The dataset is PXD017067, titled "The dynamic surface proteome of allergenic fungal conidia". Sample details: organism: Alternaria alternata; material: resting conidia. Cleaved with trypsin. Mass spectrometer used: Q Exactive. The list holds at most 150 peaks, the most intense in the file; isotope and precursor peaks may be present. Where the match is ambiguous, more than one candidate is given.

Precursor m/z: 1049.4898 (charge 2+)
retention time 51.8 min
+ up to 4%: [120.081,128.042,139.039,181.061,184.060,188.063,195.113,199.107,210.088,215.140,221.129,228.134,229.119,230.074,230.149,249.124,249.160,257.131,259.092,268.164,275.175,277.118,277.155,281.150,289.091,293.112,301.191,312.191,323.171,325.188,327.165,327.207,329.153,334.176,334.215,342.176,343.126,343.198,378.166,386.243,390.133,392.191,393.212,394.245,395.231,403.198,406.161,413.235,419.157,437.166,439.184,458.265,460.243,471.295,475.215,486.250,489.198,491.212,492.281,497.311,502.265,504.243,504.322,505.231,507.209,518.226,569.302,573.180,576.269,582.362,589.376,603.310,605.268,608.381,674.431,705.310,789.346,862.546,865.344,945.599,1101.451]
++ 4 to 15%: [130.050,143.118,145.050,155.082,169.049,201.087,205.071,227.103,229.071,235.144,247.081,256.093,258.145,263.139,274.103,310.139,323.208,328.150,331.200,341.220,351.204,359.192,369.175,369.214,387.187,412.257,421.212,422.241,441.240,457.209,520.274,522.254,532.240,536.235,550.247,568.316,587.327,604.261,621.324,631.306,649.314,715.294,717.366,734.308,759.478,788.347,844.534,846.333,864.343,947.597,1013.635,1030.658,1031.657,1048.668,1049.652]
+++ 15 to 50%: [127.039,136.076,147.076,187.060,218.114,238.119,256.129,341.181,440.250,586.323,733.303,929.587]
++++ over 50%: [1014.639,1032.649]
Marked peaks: {"147.076": "y1", "218.114": "y2", "331.200": "y3", "586.323": "y6", "717.366": "y7", "274.103": "b3", "387.187": "b4", "550.247": "b5", "649.314": "b6", "130.050": "y1-NH3", "201.087": "y2-NH3", "568.316": "y6-H2O", "569.302": "y6-NH3", "256.093": "b3-H2O", "369.175": "b4-H2O", "532.240": "b5-H2O", "631.306": "b6-H2O", "359.192": "a4", "522.254": "a5", "621.324": "a6", "238.119": "internal PGT-H2O", "256.129": "internal PGT", "258.145": "internal SGI", "310.139": "internal PET-H2O", "328.150": "internal PET", "334.176": "internal GIY", "343.198": "internal GTLA", "369.214": "internal PGTL", "378.166": "internal ETF", "390.133": "internal EEM", "406.161": "internal FEE", "440.250": "internal PGTLA", "475.215": "internal PETF", "507.209": "internal ETFE", "604.261": "internal PETFE", "733.303": "internal PETFEE", "120.081": "imm(F)", "136.076": "imm(Y)", "257.131": "internal PGT isotope", "329.153": "internal PET isotope", "587.327": "y6 isotope", "605.268": "internal PETFE isotope", "734.308": "internal PETFEE isotope"}
Interpretation: ESGIYVPETFEEMPGTLAQ, very high, 99%
Chemical formula: C93H140N20O33S; Precursor mass error: +1.8 ppm; Cleavages seen: 9 of 18; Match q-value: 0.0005; Source protein: ATP citrate synthase (AA0117_g248, A0A177DSC4); Protein positions: 331-349; Measured neutral mass: 2096.965 Da; Peptide ends: one end was not made by the enzyme; Order not fixed by the main ion series: E1-G3, P7-E12, P14-T16